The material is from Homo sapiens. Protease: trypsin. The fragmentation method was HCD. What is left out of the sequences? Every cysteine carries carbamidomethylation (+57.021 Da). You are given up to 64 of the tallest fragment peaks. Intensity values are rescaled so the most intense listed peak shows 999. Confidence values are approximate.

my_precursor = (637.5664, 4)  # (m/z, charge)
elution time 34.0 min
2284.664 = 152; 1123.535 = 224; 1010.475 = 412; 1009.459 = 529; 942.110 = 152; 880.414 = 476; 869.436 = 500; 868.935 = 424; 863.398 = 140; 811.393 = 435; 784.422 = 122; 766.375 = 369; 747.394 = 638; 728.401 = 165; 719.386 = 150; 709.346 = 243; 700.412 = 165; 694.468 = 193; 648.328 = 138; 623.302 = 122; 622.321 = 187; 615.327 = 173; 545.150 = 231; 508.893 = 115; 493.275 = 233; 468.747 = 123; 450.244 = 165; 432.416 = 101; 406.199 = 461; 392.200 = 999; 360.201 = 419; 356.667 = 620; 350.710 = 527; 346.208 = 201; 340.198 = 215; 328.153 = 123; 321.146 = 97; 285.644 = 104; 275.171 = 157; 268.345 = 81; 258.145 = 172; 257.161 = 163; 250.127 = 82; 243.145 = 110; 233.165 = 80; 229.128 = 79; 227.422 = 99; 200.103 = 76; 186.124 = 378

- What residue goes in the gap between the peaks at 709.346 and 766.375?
  Here the gap is 57.029, a match for glycine (G) with its residue mass of 57.021.

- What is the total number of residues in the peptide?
  Residues: 25.

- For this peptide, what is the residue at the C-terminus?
  Lysine, written K.

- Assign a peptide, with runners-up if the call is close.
  1. AGKGM(+15.99)HGGVPGGKQFIENGSEFAQK (prob. 99%)

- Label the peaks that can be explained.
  {"186.124": "internal GK", "200.103": "internal AQ", "243.145": "internal GKG", "257.161": "b3", "258.145": "y2-NH3", "275.171": "y2", "328.153": "b7 2+", "340.198": "internal PGGK", "346.208": "y3", "356.667": "b8 2+", "406.199": "b9 2+", "493.275": "y4", "615.327": "internal PGGKQF", "622.321": "y5", "709.346": "y6", "747.394": "b9-CH4SO", "766.375": "y7", "811.393": "b9", "863.398": "y8-NH3", "868.935": "y16 2+", "869.436": "y16 2+ isotope", "880.414": "y8", "1009.459": "y9"}

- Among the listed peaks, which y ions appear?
  y2, y3, y4, y5, y6, y7, y8, y9 and y16.